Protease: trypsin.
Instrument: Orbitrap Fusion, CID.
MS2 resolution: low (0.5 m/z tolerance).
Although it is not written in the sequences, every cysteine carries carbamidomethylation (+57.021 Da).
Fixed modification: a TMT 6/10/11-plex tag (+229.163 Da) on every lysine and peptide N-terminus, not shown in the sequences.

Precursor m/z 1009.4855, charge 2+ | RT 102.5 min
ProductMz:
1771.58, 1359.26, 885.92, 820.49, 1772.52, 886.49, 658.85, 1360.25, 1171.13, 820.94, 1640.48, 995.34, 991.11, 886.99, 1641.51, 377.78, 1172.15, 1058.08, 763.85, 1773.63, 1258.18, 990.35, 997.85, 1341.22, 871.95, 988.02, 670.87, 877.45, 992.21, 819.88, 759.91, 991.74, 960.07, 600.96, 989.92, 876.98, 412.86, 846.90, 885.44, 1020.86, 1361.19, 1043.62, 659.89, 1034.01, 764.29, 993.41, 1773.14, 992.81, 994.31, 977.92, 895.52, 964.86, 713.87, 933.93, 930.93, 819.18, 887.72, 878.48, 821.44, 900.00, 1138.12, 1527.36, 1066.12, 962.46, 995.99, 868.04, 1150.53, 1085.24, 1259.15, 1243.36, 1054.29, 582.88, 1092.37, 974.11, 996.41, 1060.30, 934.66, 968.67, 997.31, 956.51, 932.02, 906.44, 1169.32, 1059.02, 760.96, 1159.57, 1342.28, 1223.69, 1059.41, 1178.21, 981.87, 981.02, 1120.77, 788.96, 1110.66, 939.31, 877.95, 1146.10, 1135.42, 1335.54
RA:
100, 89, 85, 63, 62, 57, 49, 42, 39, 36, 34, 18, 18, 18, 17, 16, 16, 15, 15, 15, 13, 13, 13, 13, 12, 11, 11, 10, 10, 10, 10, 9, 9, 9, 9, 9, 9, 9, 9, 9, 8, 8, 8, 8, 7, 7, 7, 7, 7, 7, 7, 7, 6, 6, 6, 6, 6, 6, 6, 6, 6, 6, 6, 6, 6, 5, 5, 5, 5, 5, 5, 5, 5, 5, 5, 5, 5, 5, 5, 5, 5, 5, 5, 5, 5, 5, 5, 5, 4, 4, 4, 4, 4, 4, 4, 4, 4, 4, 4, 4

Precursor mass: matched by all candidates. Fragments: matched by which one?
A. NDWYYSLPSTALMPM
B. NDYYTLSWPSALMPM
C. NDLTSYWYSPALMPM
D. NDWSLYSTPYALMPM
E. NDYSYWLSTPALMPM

Final answer: E, NDYSYWLSTPALMPM.

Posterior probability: 98%
Marked peaks:
m/z 377.78: y3
m/z 658.85: y6
m/z 659.89: y6 isotope
m/z 759.91: y7
m/z 760.96: y7 isotope
m/z 871.95: b5
m/z 960.07: y9
m/z 1058.08: b6
m/z 1059.02: b6 isotope
m/z 1146.10: y10
m/z 1171.13: b7
m/z 1172.15: b7 isotope
m/z 1258.18: b8
m/z 1259.15: b8 isotope
m/z 1341.22: b9-18
m/z 1359.26: b9
m/z 1360.25: b9 isotope
m/z 1527.36: b11
m/z 1640.48: b12
m/z 1641.51: b12 isotope
m/z 1771.58: b13
m/z 1772.52: b13 isotope